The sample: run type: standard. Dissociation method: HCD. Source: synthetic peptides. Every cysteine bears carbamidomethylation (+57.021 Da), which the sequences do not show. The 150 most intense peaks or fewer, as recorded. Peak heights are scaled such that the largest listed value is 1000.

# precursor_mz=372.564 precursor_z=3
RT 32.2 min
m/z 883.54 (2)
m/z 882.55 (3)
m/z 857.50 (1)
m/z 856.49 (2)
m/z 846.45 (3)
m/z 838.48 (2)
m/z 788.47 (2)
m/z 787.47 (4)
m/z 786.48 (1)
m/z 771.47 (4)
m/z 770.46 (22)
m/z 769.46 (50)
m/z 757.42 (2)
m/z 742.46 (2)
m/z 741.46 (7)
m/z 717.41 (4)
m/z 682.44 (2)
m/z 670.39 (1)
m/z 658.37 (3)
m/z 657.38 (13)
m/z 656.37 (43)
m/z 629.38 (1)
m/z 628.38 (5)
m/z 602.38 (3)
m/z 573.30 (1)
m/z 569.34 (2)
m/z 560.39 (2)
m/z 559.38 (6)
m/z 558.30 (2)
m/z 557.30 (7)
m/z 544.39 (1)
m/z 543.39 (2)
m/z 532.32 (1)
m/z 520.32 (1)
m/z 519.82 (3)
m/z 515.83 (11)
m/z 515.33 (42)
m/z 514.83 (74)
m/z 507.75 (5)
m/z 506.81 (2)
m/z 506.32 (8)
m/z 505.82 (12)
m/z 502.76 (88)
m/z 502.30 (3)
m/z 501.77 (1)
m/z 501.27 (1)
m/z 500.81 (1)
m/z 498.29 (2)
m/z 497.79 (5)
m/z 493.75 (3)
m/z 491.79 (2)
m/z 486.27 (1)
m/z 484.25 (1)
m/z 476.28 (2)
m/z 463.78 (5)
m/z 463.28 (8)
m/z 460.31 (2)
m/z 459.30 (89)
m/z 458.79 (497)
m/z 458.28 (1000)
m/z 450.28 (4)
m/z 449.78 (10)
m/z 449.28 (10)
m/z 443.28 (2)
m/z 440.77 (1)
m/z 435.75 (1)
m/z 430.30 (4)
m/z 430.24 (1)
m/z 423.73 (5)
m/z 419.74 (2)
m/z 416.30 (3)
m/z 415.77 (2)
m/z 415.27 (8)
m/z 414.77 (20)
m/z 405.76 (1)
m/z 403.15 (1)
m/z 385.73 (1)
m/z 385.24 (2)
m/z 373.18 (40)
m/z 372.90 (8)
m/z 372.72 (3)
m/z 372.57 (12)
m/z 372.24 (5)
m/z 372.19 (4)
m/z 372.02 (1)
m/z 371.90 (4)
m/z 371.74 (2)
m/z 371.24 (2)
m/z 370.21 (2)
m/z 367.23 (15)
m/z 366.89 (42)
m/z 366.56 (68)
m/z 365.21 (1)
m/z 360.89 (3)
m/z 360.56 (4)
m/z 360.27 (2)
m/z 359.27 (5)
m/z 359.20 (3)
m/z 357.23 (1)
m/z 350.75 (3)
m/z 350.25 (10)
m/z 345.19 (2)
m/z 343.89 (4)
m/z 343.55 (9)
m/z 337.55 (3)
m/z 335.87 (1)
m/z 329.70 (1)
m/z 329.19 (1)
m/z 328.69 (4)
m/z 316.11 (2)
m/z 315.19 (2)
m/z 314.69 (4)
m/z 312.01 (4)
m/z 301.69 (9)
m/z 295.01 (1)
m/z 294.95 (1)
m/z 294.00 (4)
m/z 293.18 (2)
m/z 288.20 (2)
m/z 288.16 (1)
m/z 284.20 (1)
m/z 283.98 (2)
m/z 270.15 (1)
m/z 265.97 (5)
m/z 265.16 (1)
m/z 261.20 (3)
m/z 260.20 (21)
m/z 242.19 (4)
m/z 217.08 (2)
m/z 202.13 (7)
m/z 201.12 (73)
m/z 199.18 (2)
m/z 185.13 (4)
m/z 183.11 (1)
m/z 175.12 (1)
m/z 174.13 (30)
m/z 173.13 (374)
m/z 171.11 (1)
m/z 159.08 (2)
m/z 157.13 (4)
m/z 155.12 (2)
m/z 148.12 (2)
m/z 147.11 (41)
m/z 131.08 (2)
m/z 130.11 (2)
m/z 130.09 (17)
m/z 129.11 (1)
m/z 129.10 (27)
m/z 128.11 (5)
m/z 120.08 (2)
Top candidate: SLSERLAVLK
Estimated confidence: 0.99
Molecular formula: C49H90N14O15
Theoretical neutral mass: 1114.6710 Da
Share of listed intensity explained: 81%
Cleavages seen: 9 of 9
Observed mass: 1114.670 Da
Order not shown by the fragments: none
Interpreted peaks:
- 129.10: y1-H2O
- 129.11: imm R
- 130.09: y1-NH3
- 130.11: y1-H2O isotope
- 147.11: y1
- 148.12: y1 isotope
- 157.13: internal-LA-CO
- 171.11: internal-AV
- 173.13: a2
- 174.13: a2 isotope
- 183.11: b2-H2O
- 185.13: internal-LA
- 201.12: b2
- 202.13: b2 isotope
- 217.08: internal-SE
- 242.19: y2-H2O
- 260.20: y2
- 261.20: y2 isotope
- 270.15: b3-H2O
- 284.20: internal-LAV
- 288.16: b3
- 343.55: y9+++
- 343.89: y9+++ isotope
- 350.25: y6++
- 350.75: y6++ isotope
- 359.27: y3
- 360.27: y3 isotope
- 366.56: parent-H2O+++
- 366.89: parent-H2O+++ isotope
- 367.23: parent-H2O+++ 2nd isotope
- 370.21: b7-H2O++
- 372.57: parent+++
- 372.90: parent+++ isotope
- 405.76: y7-H2O++
- 414.77: y7++
- 415.27: y7++ isotope
- 419.74: b8-H2O++
- 430.30: y4
- 449.28: y8-H2O++
- 449.78: y8-NH3++
- 450.28: y8-NH3++ isotope
- 458.28: y8++
- 458.79: y8++ isotope
- 476.28: b9-H2O++
- 486.27: internal-LSER
- 505.82: y9-H2O++
- 506.32: y9-H2O++ isotope
- 514.83: y9++
- 515.33: y9++ isotope
- 515.83: y9++ 2nd isotope
- 543.39: y5
- 544.39: y5 isotope
- 573.30: b5
- 757.42: b7
- 838.48: b8-H2O
- 856.49: b8